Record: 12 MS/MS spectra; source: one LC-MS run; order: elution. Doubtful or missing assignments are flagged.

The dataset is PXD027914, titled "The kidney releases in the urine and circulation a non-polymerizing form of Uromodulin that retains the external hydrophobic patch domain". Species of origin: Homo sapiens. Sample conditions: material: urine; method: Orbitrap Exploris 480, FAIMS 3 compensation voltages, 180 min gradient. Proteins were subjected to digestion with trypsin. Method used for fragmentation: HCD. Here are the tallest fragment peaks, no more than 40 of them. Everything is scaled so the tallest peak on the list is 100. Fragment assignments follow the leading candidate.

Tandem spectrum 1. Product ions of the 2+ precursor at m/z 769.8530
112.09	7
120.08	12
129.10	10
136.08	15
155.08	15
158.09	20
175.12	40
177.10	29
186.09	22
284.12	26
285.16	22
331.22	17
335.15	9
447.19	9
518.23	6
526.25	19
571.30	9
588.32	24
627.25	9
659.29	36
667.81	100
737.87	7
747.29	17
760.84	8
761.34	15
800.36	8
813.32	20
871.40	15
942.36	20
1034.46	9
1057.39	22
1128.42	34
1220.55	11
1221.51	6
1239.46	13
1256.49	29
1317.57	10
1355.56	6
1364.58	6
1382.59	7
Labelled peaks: immonium R-NH3 at 112.09 | immonium F at 120.08 | immonium Y at 136.08 | internal PG at 155.08 | y1-NH3 at 158.09 | y1 at 175.12 | a2 at 177.10 | internal AN at 186.09 | internal PGE at 284.12 | y2 at 331.22 | internal PGEY at 447.19 | internal PGEYA at 518.23 | y8++ at 526.25 | y4-NH3 at 571.30 | y4 at 588.32 | y11-NH3++ at 659.29 | y11++ at 667.81 | prec-NH3++ at 761.34 | y6-NH3 at 800.36 | y7-NH3 at 871.40 | y8-NH3 at 1034.46 | y11-NH3 at 1317.57 | b12 at 1364.58
First choice: GFPGEYANDQERR (confidence 0.90)
Error: +0.3 ppm | Intensity explained: 65%

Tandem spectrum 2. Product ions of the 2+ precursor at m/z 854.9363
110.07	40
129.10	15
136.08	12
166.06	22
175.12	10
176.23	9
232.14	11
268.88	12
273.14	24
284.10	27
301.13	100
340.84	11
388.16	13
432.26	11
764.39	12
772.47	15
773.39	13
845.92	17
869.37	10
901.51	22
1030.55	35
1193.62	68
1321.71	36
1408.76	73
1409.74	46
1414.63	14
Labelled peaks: immonium H at 110.07 | immonium Y at 136.08 | y1 at 175.12 | y2 at 232.14 | a2 at 273.14 | b2 at 301.13 | b3 at 388.16 | y4 at 432.26 | y13-H2O++ at 764.39 | y7 at 772.47 | prec-H2O++ at 845.92 | y8 at 901.51 | y9 at 1030.55 | y10 at 1193.62 | y11 at 1321.71 | y12 at 1408.76
First choice: YHSKYEELQVTVGR (confidence 0.99)
Error: +0.0 ppm | Intensity explained: 74%

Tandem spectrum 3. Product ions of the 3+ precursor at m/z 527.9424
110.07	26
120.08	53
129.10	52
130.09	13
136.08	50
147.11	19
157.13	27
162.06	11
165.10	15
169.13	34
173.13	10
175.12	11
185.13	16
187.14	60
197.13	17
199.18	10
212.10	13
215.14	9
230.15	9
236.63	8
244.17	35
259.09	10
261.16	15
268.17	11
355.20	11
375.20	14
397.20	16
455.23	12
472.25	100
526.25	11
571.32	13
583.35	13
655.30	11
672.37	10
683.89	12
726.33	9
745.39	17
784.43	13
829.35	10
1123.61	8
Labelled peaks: y1-H2O at 129.10 | y1-NH3 at 130.09 | y1 at 147.11 | a2 at 157.13 | b2 at 185.13 | y4++ at 236.63 | y2 at 261.16 | internal APV at 268.17 | y3 at 375.20 | y4-NH3 at 455.23 | y4 at 472.25 | internal PVAEE at 526.25 | y5 at 571.32 | internal PVAEEE at 655.30 | y6 at 672.37
First choice: IAPVAEEEATVPNNK (confidence 0.99)
Error: +0.5 ppm | Intensity explained: 41%

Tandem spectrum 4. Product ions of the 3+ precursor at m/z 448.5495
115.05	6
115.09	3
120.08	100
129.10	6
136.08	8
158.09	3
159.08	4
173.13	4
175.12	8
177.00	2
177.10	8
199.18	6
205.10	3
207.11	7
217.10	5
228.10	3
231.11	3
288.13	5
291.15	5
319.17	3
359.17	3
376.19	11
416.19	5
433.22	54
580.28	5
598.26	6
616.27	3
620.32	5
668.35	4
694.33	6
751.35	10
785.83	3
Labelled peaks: internal GG at 115.05 | immonium F at 120.08 | y1-NH3 at 158.09 | internal SA at 159.08 | y1 at 175.12 | internal GF-CO at 177.10 | internal GF at 205.10 | a2 at 207.11 | b2-H2O at 217.10 | b3-H2O at 288.13 | y3 at 319.17 | y4-NH3 at 359.17 | y4 at 376.19 | y5-NH3 at 416.19 | y5 at 433.22 | y6 at 580.28 | y8 at 694.33 | y9 at 751.35
First choice: FSASSLGGGFGGGSR (confidence 0.99)
Error: +0.1 ppm | Intensity explained: 80%

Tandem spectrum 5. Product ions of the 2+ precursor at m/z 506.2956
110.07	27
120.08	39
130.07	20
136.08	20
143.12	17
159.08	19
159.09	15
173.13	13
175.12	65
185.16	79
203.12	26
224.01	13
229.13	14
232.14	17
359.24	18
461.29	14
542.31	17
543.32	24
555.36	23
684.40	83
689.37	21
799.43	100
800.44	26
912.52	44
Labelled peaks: y1 at 175.12 | a2 at 185.16 | y2-NH3 at 229.13 | y3 at 359.24 | y5 at 555.36 | y6 at 684.40 | y7 at 799.43 | y8 at 912.52
First choice: VLDELT[Dehydrated]LAR (confidence 0.85)
Error: +0.6 ppm | Intensity explained: 56%

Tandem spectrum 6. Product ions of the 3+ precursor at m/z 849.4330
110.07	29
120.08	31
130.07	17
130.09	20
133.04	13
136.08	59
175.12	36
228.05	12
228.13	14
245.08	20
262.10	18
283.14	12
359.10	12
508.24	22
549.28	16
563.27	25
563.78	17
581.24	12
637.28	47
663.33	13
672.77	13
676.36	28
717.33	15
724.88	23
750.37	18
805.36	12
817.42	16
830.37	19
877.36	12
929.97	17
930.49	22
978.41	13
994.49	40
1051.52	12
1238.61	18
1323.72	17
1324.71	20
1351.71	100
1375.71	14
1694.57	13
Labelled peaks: immonium H at 110.07 | immonium F at 120.08 | internal LN at 228.13 | y2-NH3 at 245.08 | y2 at 262.10 | internal PPPSE at 508.24 | b10++ at 563.27 | internal PPPSEE at 637.28 | b6 at 663.33 | b12++ at 676.36 | b13++ at 724.88 | b17++ at 929.97 | b18++ at 994.49 | b11 at 1238.61 | a12 at 1323.72 | b12 at 1351.71
First choice: SGNTFRPEVHLLPPPSEELALNE (confidence 0.90)
Error: -1.6 ppm | Intensity explained: 52%

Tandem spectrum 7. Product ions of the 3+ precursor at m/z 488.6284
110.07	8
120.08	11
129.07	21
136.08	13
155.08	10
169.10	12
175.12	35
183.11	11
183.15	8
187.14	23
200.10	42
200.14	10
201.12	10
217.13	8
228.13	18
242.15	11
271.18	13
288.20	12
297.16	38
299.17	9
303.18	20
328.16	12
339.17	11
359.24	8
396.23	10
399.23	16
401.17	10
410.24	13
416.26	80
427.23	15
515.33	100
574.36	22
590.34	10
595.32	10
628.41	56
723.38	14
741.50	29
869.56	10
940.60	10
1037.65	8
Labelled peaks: b2 at 129.07 | internal PA at 169.10 | y1 at 175.12 | b3 at 200.10 | internal QV-CO at 200.14 | internal QV at 228.13 | internal QL at 242.15 | y2-NH3 at 271.18 | y2 at 288.20 | internal PAQ at 297.16 | internal AQV at 299.17 | b4 at 328.16 | y3 at 359.24 | internal AQVP at 396.23 | y4-NH3 at 399.23 | internal PAQL at 410.24 | y4 at 416.26 | b5 at 427.23 | y5 at 515.33 | b7 at 595.32 | y6 at 628.41 | b8 at 723.38 | y7 at 741.50 | y8 at 869.56 | y9 at 940.60 | y10 at 1037.65
First choice: GAAQVPAQLLVGALR (confidence 0.99)
Error: +0.9 ppm | Intensity explained: 78%

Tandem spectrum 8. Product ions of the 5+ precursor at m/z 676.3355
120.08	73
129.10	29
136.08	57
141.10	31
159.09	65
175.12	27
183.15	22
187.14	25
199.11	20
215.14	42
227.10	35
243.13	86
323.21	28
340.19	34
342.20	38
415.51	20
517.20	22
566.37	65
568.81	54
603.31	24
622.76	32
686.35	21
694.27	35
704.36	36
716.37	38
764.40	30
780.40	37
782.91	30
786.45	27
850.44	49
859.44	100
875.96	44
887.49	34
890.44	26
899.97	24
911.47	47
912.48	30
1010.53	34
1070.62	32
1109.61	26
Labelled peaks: none made
First choice: unidentified

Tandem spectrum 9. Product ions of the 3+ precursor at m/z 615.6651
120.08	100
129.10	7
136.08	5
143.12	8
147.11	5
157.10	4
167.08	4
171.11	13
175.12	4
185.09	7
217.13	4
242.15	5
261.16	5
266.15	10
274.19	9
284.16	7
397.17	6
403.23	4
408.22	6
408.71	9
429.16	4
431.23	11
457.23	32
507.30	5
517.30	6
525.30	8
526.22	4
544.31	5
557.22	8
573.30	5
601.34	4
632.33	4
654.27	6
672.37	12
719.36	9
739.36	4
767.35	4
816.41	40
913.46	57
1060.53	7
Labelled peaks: immonium F at 120.08 | y1-H2O at 129.10 | a2 at 143.12 | y1 at 147.11 | internal PS-CO at 157.10 | internal PS-H2O at 167.08 | b2 at 171.11 | internal PS at 185.09 | b3 at 242.15 | internal FI at 261.16 | internal PSV-H2O at 266.15 | internal PSV at 284.16 | internal PPSD at 397.17 | b5-H2O at 408.22 | y7++ at 408.71 | internal PSDE at 429.16 | y8++ at 457.23 | b6-H2O at 507.30 | y4 at 517.30 | b6 at 525.30 | internal PPSDE at 526.22 | internal PSVFI at 544.31 | y5 at 632.33 | b7 at 672.37 | y6 at 719.36 | y7 at 816.41 | y8 at 913.46 | y9 at 1060.53
First choice: VAAPSVFIFPPSDEQLK (confidence 0.99)
Error: +0.8 ppm | Intensity explained: 85%

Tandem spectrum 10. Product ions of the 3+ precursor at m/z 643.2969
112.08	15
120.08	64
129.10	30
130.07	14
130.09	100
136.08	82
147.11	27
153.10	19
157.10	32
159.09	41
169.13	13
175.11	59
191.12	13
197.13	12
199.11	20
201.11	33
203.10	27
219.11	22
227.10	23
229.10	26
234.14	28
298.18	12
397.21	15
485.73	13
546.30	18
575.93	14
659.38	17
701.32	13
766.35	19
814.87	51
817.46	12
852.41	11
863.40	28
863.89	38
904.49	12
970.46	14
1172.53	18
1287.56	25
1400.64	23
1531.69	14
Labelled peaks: none made
First choice: no reliable match

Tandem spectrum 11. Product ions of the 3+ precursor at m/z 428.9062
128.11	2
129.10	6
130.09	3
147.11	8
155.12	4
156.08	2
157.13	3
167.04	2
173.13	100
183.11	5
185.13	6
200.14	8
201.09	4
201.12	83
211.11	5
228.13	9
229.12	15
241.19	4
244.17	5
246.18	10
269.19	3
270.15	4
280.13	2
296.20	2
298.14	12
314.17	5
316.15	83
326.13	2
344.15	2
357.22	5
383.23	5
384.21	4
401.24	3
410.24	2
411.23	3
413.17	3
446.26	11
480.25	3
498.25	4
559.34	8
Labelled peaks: y1-H2O at 129.10 | y1-NH3 at 130.09 | y1 at 147.11 | internal IA-CO at 157.13 | a2 at 173.13 | b2-H2O at 183.11 | internal IA at 185.13 | b2 at 201.12 | internal LD at 229.12 | y2 at 246.18 | internal S[Dehydrated]II at 296.20 | b3-H2O at 298.14 | internal IAE at 314.17 | b3 at 316.15 | internal DLD at 344.15 | y3-H2O at 357.22 | b4-H2O at 411.23 | internal DLDS[Dehydrated] at 413.17 | y4 at 446.26 | y5 at 559.34
First choice: SLDLDS[Dehydrated]IIAEVK (confidence 0.30); or SLDLD[Dehydrated]SIIAEVK (confidence 0.25); or SLD[Dehydrated]LDSIIAEVK (confidence 0.20); or S[Dehydrated]LDLDSIIAEVK (confidence 0.10)

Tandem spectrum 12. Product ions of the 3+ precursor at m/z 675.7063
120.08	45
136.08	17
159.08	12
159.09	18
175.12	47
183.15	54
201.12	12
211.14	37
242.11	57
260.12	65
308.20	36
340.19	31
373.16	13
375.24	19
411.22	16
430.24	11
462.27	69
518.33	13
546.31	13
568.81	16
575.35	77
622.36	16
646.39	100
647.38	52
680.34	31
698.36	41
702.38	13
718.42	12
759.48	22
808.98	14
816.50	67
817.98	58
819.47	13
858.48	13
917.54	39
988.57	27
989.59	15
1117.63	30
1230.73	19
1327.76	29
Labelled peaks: b2 at 159.08 | y1 at 175.12 | internal PL-CO at 183.15 | internal LS at 201.12 | internal PL at 211.14 | b3-H2O at 242.11 | b3 at 260.12 | internal PPL at 308.20 | internal PLE at 340.19 | b4-H2O at 373.16 | y3 at 375.24 | internal PLEA at 411.22 | y4 at 462.27 | y5 at 575.35 | y6 at 646.39 | b7-H2O at 680.34 | b7 at 698.36 | y7 at 759.48 | y16-H2O++ at 808.98 | y8 at 816.50 | y16++ at 817.98 | y9 at 917.54 | y10 at 988.57 | y11 at 1117.63 | y13 at 1327.76
First choice: TGTMPPLPLEATGLALSSLR (confidence 0.99)
Error: -0.3 ppm | Intensity explained: 78%